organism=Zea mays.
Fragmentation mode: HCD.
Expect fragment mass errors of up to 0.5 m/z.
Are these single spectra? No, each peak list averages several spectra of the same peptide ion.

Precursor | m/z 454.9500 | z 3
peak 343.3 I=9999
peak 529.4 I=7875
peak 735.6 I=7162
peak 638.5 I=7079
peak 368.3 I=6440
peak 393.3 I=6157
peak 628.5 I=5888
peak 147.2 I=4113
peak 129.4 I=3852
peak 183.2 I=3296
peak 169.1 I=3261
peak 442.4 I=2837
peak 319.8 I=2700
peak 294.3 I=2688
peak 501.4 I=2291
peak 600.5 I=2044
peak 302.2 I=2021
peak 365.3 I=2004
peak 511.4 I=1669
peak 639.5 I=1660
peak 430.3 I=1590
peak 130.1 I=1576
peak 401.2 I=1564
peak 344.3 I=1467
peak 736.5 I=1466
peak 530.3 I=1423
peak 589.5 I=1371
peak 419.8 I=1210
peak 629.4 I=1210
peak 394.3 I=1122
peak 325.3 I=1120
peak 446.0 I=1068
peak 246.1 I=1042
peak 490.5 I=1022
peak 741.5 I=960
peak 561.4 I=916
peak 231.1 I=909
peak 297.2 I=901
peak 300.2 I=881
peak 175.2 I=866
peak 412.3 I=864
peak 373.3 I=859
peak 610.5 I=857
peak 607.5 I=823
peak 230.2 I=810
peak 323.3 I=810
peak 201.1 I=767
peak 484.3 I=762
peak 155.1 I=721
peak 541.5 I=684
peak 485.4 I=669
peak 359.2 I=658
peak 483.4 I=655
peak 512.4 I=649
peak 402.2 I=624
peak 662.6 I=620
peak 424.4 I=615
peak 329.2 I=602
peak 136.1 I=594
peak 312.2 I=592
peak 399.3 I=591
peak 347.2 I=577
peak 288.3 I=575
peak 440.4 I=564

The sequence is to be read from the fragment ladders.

The uncharged mass of the precursor at m/z 454.9500 (3+) is 1361.828 Da.

Series: y; read from: C-terminus; start: water plus a proton (19.018):
y1 147.2: +128.2 = K/Q
y2 246.1: +98.9 = V
y3 343.3: +97.2 = P
y4 442.4: +99.1 = V
y5 541.5: +99.1 = V
y6 638.5: +97.0 = P
y7 735.6: +97.1 = P
The last y ion falls 627.2 short of MH+, which corresponds to a stretch of undetermined residues

We read the b series from the N-terminus, starting from a proton (1.007):
b2 230.2: +229.2 = a gap consistent with D + N, or K/Q + T
b3 359.2: +129.0 = E
b4 430.3: +71.1 = A
b5 529.4: +99.1 = V
b6 628.5: +99.1 = V

The steps fix <229.2>EAVVPPVVPV(K/Q), where a mass stands for residues that they leave open.

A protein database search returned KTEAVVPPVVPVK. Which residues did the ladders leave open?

Gap 229.2 -> KT (229.143)
The whole peptide comes to 1361.828 Da, against 1361.828 measured.

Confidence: 99%
Fragment assignments:
130.1	y1-17
147.2	y1
230.2	b2
246.1	y2
319.8	y6(2+)
325.3	y3-18
343.3	y3
359.2	b3
368.3	y7(2+)
424.4	y4-18
430.3	b4
442.4	y4
501.4	a5
529.4	b5
530.3	b5 iso1
541.5	y5
628.5	b6
629.4	b6 iso1
638.5	y6
639.5	y6 iso1
735.6	y7
736.5	y7 iso1